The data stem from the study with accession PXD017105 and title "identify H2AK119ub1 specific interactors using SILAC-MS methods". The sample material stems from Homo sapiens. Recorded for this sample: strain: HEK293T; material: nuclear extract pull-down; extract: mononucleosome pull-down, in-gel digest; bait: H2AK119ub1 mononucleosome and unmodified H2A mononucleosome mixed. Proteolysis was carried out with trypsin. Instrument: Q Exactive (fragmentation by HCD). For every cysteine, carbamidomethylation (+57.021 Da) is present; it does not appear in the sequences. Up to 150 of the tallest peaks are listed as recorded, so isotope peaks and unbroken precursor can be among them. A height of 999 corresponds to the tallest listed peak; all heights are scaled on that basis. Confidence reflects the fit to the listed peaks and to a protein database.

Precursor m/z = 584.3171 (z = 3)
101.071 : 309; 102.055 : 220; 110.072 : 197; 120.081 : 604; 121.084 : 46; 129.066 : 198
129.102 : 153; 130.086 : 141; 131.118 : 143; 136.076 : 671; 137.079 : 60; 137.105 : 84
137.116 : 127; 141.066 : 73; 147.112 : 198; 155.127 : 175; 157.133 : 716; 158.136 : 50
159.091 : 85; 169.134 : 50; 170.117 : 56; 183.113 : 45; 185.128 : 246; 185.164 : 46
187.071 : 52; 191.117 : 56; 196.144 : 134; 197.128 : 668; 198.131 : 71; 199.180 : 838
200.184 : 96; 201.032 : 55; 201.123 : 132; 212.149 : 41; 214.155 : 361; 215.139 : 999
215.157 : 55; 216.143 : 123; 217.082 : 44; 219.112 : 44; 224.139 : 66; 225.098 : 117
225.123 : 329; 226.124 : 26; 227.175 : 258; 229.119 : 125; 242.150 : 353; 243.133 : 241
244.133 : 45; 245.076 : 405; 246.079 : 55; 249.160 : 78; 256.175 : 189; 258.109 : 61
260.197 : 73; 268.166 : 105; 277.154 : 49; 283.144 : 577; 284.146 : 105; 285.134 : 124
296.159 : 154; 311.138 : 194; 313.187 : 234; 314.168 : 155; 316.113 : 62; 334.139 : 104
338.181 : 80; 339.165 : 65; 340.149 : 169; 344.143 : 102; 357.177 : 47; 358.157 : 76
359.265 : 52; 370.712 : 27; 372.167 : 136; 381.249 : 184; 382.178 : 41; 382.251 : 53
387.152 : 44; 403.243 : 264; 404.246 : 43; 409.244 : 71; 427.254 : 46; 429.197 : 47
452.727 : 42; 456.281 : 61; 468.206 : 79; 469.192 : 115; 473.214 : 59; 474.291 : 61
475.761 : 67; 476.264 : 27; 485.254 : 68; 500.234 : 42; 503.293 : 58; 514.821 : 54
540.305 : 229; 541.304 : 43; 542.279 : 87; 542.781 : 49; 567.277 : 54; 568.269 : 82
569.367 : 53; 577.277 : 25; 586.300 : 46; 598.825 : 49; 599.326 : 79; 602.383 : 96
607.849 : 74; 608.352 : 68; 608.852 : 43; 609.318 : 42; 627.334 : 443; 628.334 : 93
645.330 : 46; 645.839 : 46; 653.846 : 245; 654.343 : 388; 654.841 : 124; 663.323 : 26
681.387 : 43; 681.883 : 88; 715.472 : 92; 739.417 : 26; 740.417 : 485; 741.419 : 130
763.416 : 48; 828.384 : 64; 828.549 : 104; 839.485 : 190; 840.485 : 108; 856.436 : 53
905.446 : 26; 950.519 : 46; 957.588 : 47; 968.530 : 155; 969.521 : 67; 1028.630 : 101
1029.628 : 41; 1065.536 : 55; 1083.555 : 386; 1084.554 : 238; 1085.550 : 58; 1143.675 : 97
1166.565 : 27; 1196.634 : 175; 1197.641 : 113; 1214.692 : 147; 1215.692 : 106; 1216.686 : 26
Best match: ELAIQIDEVLSHFTK[Label:13C(6)15N(2)]
Reliability: good, 90%
PTMs: a heavy SILAC label on K15 | Chemical formula: C73[13C]6H127N17[15N]2O25 | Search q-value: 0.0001 | Precursor neutral mass: 1749.929 Da
Ions assigned: 101.071 is imm Q, 102.055 is a1, 110.072 is imm H, 120.081 is imm F, 121.084 is imm F 13C, 137.116 is y1-H2O, 155.127 is y1, 215.139 is a2, 216.143 is a2 13C, 225.123 is b2-H2O, 226.124 is b2-H2O 13C, 243.133 is b2, 244.133 is b2 13C, 256.175 is y2, 296.159 is b3-H2O, 313.187 is int AIQ, 314.168 is b3, 338.181 is int LSH, 344.143 is int DEV, 357.177 is int QID, 370.712 is y6++, 372.167 is int SHF, 403.243 is y3, 404.246 is y3 13C, 409.244 is b4-H2O, 427.254 is b4, 473.214 is int SHFT, 475.761 is y8-H2O++, 476.264 is y8-H2O++ 13C, 485.254 is int LSHF, 540.305 is y4, 541.304 is y14+++, 542.279 is y9++, 542.781 is y9++ 13C, 598.825 is y10++, 609.318 is y5-H2O, 627.334 is y5, 628.334 is y5 13C, 653.846 is y11-H2O++, 654.343 is y11-NH3++, 654.841 is y11-NH3++ 13C, 740.417 is y6, 741.419 is y6 13C, 839.485 is y7, 840.485 is y7 13C, 950.519 is y8-H2O, 968.530 is y8, 1065.536 is y9-H2O, 1083.555 is y9, 1084.554 is y9 13C, 1085.550 is y9 13C2, 1196.634 is y10, 1197.641 is y10 13C